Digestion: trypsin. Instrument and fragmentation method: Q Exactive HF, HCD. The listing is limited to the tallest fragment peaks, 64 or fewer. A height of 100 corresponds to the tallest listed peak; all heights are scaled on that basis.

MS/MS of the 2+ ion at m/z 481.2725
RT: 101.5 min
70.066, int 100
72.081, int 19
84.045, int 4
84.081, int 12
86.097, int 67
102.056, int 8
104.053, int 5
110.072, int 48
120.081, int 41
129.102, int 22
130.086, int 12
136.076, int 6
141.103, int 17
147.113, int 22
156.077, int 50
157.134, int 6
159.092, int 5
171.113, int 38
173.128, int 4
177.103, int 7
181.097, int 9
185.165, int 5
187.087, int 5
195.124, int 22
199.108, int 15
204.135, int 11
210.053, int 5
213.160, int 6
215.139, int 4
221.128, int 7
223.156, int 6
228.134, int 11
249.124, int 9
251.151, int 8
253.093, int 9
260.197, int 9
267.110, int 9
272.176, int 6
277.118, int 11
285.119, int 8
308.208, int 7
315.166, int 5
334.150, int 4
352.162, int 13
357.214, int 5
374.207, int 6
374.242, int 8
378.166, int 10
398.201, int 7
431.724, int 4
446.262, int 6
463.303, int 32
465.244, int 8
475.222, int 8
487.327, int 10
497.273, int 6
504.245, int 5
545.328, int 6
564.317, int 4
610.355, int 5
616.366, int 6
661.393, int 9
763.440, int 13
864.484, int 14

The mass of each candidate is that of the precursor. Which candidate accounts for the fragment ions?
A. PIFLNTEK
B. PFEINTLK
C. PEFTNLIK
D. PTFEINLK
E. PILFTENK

Choose D, PTFEINLK.

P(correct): 0.99
Ions assigned:
70.066 → immonium P
84.045 → immonium E-H2O
84.081 → immonium K-NH3
86.097 → immonium L/I
102.056 → immonium E
120.081 → immonium F
129.102 → y1-H2O
130.086 → y1-NH3
147.113 → y1
171.113 → a2
181.097 → b2-H2O
199.108 → b2
221.128 → internal TF-CO
228.134 → internal IN
249.124 → internal TF
260.197 → y2
277.118 → internal FE
357.214 → y3-NH3
374.242 → y3
378.166 → internal TFE
475.222 → b4
487.327 → y4
504.245 → internal FEIN
616.366 → y5
763.440 → y6
864.484 → y7